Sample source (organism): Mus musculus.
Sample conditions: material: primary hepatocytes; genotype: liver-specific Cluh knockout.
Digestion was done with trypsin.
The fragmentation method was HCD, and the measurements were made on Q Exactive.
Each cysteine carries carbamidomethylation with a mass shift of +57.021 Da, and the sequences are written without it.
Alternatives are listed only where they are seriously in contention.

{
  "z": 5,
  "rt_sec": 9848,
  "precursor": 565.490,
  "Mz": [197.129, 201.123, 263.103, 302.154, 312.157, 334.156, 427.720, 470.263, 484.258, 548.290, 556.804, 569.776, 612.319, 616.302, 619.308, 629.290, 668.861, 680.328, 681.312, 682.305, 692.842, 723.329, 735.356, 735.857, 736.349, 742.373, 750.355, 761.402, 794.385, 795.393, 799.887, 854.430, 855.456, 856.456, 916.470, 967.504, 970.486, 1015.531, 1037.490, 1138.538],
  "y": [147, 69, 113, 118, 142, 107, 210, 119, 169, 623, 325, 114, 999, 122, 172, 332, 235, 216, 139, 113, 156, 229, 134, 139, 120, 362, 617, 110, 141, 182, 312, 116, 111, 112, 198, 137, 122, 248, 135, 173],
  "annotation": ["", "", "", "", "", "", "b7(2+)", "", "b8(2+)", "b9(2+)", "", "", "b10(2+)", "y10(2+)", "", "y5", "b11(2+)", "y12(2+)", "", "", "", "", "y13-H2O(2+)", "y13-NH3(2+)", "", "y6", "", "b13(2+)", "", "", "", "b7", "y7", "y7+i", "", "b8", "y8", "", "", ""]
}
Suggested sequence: VREFANHLQQLQGAFNDLIEEHSK (confidence 0.99)
Elemental formula: C124H191N37O39
Bonds covered: 12 of 23
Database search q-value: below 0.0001